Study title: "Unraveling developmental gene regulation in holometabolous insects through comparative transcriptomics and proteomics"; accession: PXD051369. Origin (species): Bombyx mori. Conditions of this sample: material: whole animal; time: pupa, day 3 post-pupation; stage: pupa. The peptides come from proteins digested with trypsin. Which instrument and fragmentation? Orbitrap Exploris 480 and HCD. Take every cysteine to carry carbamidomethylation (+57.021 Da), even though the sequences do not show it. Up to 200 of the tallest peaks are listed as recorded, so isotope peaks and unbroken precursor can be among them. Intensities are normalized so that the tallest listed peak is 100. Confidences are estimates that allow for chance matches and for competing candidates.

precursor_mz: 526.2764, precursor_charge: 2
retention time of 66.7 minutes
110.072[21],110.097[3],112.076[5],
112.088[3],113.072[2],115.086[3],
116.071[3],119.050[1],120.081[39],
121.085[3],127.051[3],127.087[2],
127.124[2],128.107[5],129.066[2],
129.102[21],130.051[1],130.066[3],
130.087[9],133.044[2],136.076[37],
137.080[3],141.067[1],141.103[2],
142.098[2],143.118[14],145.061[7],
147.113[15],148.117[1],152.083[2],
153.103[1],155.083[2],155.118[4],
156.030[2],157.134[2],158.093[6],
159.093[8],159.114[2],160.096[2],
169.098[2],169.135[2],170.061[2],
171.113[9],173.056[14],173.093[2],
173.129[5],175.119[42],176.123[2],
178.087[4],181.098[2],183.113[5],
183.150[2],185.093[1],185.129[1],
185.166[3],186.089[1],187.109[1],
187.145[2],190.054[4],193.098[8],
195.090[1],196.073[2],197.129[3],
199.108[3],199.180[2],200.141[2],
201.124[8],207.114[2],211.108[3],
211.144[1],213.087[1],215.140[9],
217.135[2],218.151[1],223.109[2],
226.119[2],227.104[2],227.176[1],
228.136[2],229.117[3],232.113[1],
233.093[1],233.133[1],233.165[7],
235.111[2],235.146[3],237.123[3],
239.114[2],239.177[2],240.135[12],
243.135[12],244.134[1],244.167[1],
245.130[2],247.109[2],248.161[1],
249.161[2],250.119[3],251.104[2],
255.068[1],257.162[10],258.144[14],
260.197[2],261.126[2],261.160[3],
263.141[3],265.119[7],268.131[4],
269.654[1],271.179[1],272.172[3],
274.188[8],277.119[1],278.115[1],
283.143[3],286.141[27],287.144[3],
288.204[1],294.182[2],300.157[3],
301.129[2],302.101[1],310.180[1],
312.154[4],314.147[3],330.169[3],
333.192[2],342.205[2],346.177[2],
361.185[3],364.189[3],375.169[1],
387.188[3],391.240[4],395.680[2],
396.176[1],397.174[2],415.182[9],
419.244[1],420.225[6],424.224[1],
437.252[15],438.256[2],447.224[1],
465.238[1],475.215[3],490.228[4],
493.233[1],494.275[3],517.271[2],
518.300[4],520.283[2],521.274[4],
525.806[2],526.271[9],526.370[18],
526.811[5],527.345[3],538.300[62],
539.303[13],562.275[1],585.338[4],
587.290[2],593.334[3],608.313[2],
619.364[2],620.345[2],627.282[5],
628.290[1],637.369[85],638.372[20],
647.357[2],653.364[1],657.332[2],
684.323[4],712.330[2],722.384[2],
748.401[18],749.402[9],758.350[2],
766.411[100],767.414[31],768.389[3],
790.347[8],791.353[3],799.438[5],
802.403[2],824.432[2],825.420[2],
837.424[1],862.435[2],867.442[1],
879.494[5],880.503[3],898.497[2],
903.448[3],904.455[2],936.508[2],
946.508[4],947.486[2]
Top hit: DGLEVTYVR, probability 99%
Modified residues: none
Formula: C46H74N12O16
Monoisotopic mass: 1050.5346 Da
Intensity explained: 60%
Cleavages seen: 7 of 8
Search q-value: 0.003
Neutral mass: 1050.538 Da
Order not fixed by the main ion series: D1-G2
Ion assignments: {"175.12": "y1", "274.19": "y2", "437.25": "y3", "538.30": "y4", "269.65": "y4++", "637.37": "y5", "766.41": "y6", "879.49": "y7", "173.06": "b2", "286.14": "b3", "415.18": "b4", "158.09": "y1-NH3", "257.16": "y2-NH3", "419.24": "y3-H2O", "420.23": "y3-NH3", "521.27": "y4-NH3", "620.35": "y5-NH3", "310.18": "y5-H2O++", "748.40": "y6-H2O", "268.13": "b3-H2O", "397.17": "b4-H2O", "145.06": "a2", "258.14": "a3", "387.19": "a4", "517.27": "p-H2O++", "143.12": "internal-GL-CO", "171.11": "internal-GL", "173.13": "internal-VT-CO", "183.11": "internal-VT-H2O", "201.12": "internal-VT", "211.11": "internal-EV-H2O", "215.14": "internal-LE-CO", "229.12": "internal-EV", "235.15": "internal-YV-CO", "237.12": "internal-TY-CO", "243.14": "internal-LE", "247.11": "internal-TY-H2O", "263.14": "internal-YV", "265.12": "internal-TY", "300.16": "internal-GLE", "312.15": "internal-EVT-H2O", "330.17": "internal-EVT", "342.21": "internal-LEV", "346.18": "internal-VTY-H2O", "364.19": "internal-VTY", "493.23": "internal-EVTY", "112.09": "immonium R-NH3", "136.08": "immonium Y", "137.08": "immonium Y M+1", "176.12": "y1 M+1", "287.14": "b3 M+1", "438.26": "y3 M+1", "539.30": "y4 M+1", "638.37": "y5 M+1", "749.40": "y6-H2O M+1", "767.41": "y6 M+1", "880.50": "y7 M+1"}